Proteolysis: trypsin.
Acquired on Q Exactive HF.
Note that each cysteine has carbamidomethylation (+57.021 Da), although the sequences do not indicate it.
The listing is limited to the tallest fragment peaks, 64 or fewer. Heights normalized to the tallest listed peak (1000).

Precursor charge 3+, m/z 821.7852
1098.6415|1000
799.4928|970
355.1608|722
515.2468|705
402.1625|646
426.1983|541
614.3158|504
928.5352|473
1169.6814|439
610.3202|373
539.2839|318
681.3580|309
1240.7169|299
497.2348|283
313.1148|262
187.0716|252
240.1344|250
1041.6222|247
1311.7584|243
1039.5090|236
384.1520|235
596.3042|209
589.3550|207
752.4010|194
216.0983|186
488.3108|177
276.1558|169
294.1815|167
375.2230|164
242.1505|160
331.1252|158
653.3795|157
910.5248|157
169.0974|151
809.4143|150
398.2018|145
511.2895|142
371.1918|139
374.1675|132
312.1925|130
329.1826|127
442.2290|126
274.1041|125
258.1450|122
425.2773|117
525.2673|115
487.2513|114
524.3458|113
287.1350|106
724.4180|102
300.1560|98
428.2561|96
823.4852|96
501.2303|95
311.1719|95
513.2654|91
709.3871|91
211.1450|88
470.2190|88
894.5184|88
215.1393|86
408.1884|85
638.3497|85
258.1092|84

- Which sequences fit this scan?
    DASGALVPAADALAAAGIEPLTLVEK, firm

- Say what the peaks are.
  - 276.1558: y2
- 375.2230: y3
- 488.3108: y4
- 589.3550: y5
- 799.4928: y7
- 928.5352: y8
- 1041.6222: y9
- 1098.6415: y10
- 1169.6814: y11
- 1240.7169: y12
- 1311.7584: y13
- 187.0716: b2
- 274.1041: b3
- 331.1252: b4
- 402.1625: b5
- 515.2468: b6
- 614.3158: b7
- 1039.5090: b12
- 258.1450: y2-H2O
- 910.5248: y8-H2O
- 313.1148: b4-H2O
- 384.1520: b5-H2O
- 497.2348: b6-H2O
- 596.3042: b7-H2O
- 374.1675: a5
- 487.2513: a6
- 169.0974: internal-PA
- 211.1450: internal-PL
- 215.1393: internal-LT
- 216.0983: internal-ASG
- 240.1344: internal-PAA
- 242.1505: internal-GAL
- 258.1092: internal-AAD
- 287.1350: internal-ASGA
- 294.1815: internal-PLT-H2O
- 300.1560: internal-DAL
- 312.1925: internal-PLT
- 329.1826: internal-SGAL
- 355.1608: internal-PAAD
- 371.1918: internal-ADAL
- 425.2773: internal-PLTL
- 426.1983: internal-PAADA
- 524.3458: internal-PLTLV
- 539.2839: internal-PAADAL